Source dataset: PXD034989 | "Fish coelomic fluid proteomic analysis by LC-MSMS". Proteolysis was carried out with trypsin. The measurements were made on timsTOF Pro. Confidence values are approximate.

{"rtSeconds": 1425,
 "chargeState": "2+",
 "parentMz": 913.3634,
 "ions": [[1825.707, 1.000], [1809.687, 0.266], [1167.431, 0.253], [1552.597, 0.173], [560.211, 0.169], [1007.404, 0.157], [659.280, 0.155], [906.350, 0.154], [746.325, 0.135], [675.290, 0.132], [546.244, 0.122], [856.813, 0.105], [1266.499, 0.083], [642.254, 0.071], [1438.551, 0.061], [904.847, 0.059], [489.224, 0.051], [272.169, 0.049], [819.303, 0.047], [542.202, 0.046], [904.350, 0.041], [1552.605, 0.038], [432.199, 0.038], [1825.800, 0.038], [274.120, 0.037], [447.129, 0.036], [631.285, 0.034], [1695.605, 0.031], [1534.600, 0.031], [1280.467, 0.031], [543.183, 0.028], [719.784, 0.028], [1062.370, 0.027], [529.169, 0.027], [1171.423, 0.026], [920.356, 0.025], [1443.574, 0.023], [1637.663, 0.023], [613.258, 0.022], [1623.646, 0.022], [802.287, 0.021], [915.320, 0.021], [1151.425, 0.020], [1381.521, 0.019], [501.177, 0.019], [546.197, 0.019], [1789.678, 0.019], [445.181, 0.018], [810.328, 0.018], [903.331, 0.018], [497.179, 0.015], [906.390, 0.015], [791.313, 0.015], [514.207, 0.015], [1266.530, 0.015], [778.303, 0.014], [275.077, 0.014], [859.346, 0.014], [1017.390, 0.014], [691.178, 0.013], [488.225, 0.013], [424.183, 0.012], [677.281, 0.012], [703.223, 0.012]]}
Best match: LC[Carbamidomethyl]NGDVC[Carbamidomethyl]TC[Carbamidomethyl]AEGGC[Carbamidomethyl]PR
Confidence: confident, 99%
Mods: carbamidomethylation on C2, carbamidomethylation on C7, carbamidomethylation on C9 and carbamidomethylation on C14 | Calculated mass: 1824.7012 Da | Mass error: +6.1 ppm | Explained intensity: 82% | Bonds covered: 14 of 15 | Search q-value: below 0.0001 | Order not shown by the fragments: P15-R16
Peak identities:
- 272.169: y2
- 432.199: y3
- 489.224: y4
- 546.244: y5
- 675.290: y6
- 746.325: y7
- 906.350: y8
- 1007.404: y9
- 1167.431: y10
- 1266.499: y11
- 1381.521: y12
- 1438.551: y13
- 719.784: y13^2
- 1552.597: y14
- 856.813: y15^2
- 274.120: b2
- 445.181: b4
- 560.211: b5
- 659.280: b6
- 819.303: b7
- 920.356: b8
- 1151.425: b10
- 1280.467: b11
- 1534.600: y14-H2O
- 1695.605: y15-NH3
- 542.202: b5-H2O
- 543.183: b5-NH3
- 642.254: b6-NH3
- 802.287: b7-NH3
- 903.331: b8-NH3
- 1062.370: b9-H2O
- 631.285: a6
- 791.313: a7
- 904.350: p-H2O^2
- 904.847: p-NH3^2
- 1825.707: p
- 447.129: C[Carbamidomethyl]NGD internal